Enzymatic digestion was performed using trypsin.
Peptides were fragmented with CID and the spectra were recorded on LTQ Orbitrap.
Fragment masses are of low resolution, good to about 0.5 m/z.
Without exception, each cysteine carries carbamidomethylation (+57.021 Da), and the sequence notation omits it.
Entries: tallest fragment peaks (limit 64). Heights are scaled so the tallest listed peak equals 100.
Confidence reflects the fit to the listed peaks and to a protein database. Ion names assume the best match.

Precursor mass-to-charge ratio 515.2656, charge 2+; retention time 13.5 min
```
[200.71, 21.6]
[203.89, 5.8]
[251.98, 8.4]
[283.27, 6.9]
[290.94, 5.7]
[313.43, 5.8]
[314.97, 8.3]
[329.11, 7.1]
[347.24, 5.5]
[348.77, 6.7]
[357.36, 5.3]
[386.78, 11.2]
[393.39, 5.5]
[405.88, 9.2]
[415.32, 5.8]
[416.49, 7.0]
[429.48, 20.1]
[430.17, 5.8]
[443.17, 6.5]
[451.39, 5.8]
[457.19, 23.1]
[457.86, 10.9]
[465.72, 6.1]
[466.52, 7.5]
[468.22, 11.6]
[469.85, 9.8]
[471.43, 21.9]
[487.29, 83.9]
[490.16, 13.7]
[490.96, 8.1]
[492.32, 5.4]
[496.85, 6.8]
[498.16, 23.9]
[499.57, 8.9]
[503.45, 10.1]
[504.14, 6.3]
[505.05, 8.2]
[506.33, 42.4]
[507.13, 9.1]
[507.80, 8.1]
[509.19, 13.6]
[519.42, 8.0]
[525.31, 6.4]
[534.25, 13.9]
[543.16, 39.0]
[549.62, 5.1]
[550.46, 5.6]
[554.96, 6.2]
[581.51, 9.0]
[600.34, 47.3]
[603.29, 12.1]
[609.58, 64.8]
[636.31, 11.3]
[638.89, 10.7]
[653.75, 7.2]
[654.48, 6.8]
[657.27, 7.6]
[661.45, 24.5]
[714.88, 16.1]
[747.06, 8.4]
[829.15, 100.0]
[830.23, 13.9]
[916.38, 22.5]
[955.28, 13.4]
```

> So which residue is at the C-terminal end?
K (lysine).

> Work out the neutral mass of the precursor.
1028.517 Da, which is the difference m/z − 1.00728 multiplied by 2.

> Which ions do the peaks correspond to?
y4 at 487.29, y5 at 600.34, y7 at 829.15, y7++ at 415.32, y8 at 916.38, b3 at 314.97, b4 at 430.17, b5 at 543.16, b5-H2O at 525.31, parent-H2O++ at 506.33, y7 isotope at 830.23

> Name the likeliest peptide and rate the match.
{"ISNDIPNEK": "secure"}